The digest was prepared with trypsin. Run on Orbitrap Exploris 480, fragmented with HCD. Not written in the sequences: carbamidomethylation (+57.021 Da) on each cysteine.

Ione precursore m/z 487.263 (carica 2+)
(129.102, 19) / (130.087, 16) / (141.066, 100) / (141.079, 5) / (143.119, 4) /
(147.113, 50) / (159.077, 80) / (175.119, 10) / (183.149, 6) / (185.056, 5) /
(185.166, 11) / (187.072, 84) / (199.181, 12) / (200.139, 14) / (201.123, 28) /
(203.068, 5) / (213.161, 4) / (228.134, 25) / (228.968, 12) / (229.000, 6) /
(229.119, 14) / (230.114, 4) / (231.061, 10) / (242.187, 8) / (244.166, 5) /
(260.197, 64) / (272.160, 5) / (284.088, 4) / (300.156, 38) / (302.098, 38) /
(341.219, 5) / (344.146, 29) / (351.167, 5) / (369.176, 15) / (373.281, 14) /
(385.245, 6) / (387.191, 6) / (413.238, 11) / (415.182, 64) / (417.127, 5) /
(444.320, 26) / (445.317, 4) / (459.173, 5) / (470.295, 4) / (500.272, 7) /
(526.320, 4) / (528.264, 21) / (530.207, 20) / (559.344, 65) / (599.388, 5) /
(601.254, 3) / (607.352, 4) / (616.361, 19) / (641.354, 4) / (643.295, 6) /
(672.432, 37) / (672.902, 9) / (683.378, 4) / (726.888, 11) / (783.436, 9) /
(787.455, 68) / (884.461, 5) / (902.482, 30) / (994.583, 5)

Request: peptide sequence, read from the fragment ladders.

The precursor at m/z 487.263 with charge 2+ has a neutral mass of 972.511 Da.

y fragments, read from the C-terminus, starting with one water and one proton (19.018):
y1 147.113: +128.095 = K
y2 260.197: +113.084 = L/I
y3 373.281: +113.084 = L/I
y4 444.320: +71.039 = A
y5 559.344: +115.024 = D
y6 672.432: +113.088 = L/I
y7 787.455: +115.023 = D
y8 902.482: +115.027 = D
Intact peptide (MH+) less the final y ion: 71.04 = A

The b ions, taken from the N-terminus, build up from a proton (1.007):
b(n) 187.072: +186.065 = a mass that would fit W, or A + D, or E + G
b(n) 302.098: +115.026 = D
b(n) 415.182: +113.084 = L/I
b(n) 530.207: +115.025 = D

Calculated mass 972.513 Da; matched peptide ADDIDAIIK. The mass differences alone cannot distinguish L from I.

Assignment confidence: 0.99
Peak annotations:
129.102 → y1-H2O
130.087 → y1-NH3
147.113 → y1
159.077 → a2
187.072 → b2
201.123 → internal DI-CO
203.068 → internal DD-CO
229.119 → internal DI
231.061 → internal DD
242.187 → y2-H2O
260.197 → y2
284.088 → b3-H2O
300.156 → internal IDA
302.098 → b3
344.146 → internal DDI
373.281 → y3
413.238 → internal IDAI
415.182 → b4
444.320 → y4
459.173 → internal DDID
530.207 → b5
559.344 → y5
672.432 → y6
787.455 → y7
902.482 → y8